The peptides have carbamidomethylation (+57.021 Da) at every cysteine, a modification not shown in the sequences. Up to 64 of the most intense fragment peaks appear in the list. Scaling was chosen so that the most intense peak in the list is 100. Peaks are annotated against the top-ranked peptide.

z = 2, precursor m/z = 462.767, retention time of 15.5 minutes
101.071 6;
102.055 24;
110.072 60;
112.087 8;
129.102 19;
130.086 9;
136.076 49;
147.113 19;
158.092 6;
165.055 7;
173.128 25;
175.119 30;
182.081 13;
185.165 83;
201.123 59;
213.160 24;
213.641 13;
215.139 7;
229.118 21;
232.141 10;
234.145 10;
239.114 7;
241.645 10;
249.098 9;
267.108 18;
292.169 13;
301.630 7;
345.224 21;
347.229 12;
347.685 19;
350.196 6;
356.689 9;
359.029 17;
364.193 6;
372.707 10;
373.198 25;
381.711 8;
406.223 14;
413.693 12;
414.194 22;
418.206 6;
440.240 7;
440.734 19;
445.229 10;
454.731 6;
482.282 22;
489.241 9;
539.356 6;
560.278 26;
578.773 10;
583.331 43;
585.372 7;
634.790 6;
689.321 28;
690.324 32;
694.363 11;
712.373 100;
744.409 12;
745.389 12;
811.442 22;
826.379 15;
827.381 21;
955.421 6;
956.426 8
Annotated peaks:
immonium E	102.055
immonium H	110.072
immonium R-NH3	112.087
y1-NH3	158.092
y1	175.119
a2	185.165
internal VE-CO	201.123
b2	213.160
internal VE	229.118
y2	232.141
internal TH	239.114
y4^2	241.645
y5^2	292.169
y3	345.224
y6-H2O^2	347.685
y6^2	356.689
y7^2	406.223
y4	482.282
y5	583.331
y6-H2O	694.363
y6	712.373
y7	811.442
Peptide call: LVETHLGR (prob. 0.99)
Mods: none
Chemical formula: C40H69N13O12
Calculated monoisotopic mass: 923.5189 Da
Bond coverage: 7 of 7
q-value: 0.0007

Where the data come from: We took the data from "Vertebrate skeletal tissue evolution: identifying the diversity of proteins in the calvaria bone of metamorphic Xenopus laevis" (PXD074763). Taxonomy: Xenopus laevis. Stage NF60 calvaria cleaned with collagenase/trypsin and dried, chondroitinase-treated, then extracted sequentially with 4 M guanidine (E1) and 0.5 M EDTA (E2). SP3 cleanup and trypsin digestion, reversed-phase nanoLC on UltiMate 3000 with Q Exactive HF-X, HCD. Conditions of this sample: material: calvaria bone (frontoparietal); time: stage NF60 (metamorphic tadpole). Protein cleavage by trypsin. Spectra from Q Exactive HF-X, fragmentation method HCD.